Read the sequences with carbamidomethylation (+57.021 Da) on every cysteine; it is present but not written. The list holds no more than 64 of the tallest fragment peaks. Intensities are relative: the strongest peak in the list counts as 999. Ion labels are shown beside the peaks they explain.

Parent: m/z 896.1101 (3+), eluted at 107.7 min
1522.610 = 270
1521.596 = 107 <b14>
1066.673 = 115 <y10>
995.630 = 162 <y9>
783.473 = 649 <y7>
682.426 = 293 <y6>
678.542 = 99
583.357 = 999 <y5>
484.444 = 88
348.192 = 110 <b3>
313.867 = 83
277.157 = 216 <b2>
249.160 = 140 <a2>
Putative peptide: YLASSDYGDTEGFDVAVITVPTPLR, 0.90
Modified residues: none
Precursor error: -3.3 ppm
Cleavages seen: 8 of 24
Measured neutral mass: 2685.308 Da

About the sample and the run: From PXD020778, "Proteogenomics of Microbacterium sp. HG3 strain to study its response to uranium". The material is from Microbacterium sp. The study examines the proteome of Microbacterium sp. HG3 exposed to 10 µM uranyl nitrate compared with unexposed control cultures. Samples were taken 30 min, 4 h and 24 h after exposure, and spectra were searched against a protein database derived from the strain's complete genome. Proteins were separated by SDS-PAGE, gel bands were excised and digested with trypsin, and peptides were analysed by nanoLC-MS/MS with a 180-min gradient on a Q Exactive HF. Experimental condition: strain: HG3. Enzymatic digestion was performed using trypsin. Source instrument: Q Exactive HF.